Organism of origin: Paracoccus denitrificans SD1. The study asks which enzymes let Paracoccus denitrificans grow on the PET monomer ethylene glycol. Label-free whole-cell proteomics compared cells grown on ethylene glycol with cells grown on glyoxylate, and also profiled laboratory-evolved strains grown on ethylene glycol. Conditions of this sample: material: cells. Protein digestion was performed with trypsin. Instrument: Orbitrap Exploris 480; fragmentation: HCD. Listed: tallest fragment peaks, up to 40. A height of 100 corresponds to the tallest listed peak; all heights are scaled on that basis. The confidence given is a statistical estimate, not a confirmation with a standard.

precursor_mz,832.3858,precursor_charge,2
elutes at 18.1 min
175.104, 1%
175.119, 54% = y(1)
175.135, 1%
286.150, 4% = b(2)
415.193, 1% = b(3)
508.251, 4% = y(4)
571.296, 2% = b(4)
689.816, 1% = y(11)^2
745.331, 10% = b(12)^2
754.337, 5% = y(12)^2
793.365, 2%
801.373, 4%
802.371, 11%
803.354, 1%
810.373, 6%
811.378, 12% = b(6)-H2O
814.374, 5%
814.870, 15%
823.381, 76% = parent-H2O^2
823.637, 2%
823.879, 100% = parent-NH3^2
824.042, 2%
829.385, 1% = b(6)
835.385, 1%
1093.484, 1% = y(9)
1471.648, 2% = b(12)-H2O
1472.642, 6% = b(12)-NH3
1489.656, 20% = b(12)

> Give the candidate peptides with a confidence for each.
REEREETPEFADR
Confidence in the match: 0.99

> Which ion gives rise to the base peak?
m/z 823.879 corresponds to parent-NH3^2, i.e. the whole peptide after loss of ammonia.

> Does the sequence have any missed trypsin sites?
2 left uncut: after R1 and R4.

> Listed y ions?
y1, y4, y9, y11 and y12.

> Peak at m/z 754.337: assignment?
mz=754.337; ion=y(12)^2; description=the last 12 residues (EEREETPEFADR), charge 2+